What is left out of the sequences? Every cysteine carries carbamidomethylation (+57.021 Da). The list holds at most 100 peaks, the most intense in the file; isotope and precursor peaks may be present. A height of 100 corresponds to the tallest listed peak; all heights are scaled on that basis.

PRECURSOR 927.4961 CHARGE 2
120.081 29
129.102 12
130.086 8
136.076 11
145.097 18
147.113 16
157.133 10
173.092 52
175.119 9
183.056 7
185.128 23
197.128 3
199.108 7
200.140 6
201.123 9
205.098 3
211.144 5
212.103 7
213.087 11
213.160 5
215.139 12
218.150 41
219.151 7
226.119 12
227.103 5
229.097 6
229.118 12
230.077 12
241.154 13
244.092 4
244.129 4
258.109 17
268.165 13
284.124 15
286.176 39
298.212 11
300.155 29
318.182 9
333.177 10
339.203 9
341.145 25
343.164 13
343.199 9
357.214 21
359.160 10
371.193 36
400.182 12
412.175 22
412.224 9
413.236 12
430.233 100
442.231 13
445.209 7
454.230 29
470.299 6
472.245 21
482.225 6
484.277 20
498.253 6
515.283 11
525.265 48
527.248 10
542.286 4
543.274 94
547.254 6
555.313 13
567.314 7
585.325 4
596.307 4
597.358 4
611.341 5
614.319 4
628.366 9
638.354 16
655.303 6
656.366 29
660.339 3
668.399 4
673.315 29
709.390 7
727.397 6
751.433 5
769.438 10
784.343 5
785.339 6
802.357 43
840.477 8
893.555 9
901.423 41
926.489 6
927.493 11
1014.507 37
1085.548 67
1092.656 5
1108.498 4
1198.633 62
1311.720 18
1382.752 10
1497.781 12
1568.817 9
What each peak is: {"147.113": "y1 +K", "218.150": "y2 +A", "333.177": "y3 +D", "430.233": "y4 +P", "673.315": "y6 +EN", "802.357": "y7 +E", "901.423": "y8 +V", "1014.507": "y9 +L", "1085.548": "y10 +A", "1198.633": "y11 +I", "1311.720": "y12 +I", "1382.752": "y13 +A", "1497.781": "y14 +D", "1568.817": "y15 +A", "173.092": "b2 +TA", "286.176": "b3 +I", "357.214": "b4 +A", "472.245": "b5 +D", "543.274": "b6 +A", "656.366": "b7 +I", "840.477": "b9 +IA", "129.102": "y1-H2O", "130.086": "y1-NH3", "200.140": "y2-H2O", "201.123": "y2-NH3", "412.224": "y4-H2O", "527.248": "y5-NH3", "655.303": "y6-H2O", "784.343": "y7-H2O", "785.339": "y7-NH3", "268.165": "b3-H2O", "339.203": "b4-H2O", "454.230": "b5-H2O", "525.265": "b6-H2O", "638.354": "b7-H2O", "751.433": "b8-H2O", "145.097": "a2", "515.283": "a6", "628.366": "a7", "927.493": "prec 2+", "157.133": "internal-AI-CO", "185.128": "internal-AI", "212.103": "internal-NP", "213.087": "internal-PD", "213.160": "internal-LV", "229.118": "internal-VE", "244.092": "internal-EN", "258.109": "internal-ADA", "284.124": "internal-PDA", "298.212": "internal-AII", "300.155": "internal-IAD", "341.145": "internal-ENP", "371.193": "internal-AIAD", "413.236": "internal-DAII", "219.151": "y2 M+1"}
Best hit: TAIADAIIALVEENPDAK (confidence 99%)
PTMs: none | Elemental formula: C81H136N20O29 | Mass error: -0.3 ppm | Intensity explained: 77% | Residues the ladder does not order: T1-A2, E13-N14

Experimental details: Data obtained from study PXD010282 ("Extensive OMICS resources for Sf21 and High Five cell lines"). Organisms in this study: Spodoptera frugiperda and Trichoplusia ni. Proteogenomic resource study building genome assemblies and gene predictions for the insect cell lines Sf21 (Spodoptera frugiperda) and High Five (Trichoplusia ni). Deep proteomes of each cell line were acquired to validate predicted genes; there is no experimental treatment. Recorded for this sample: strain: Sf21; material: cells; extract: tryptic peptides, high pH reversed-phase prefractionated; method: MaxQuant Andromeda peak list, HCD FTMS. Protease for the digest: trypsin. Peaks come from MaxQuant's processed lists, in which most multiply charged fragments are given as 1+.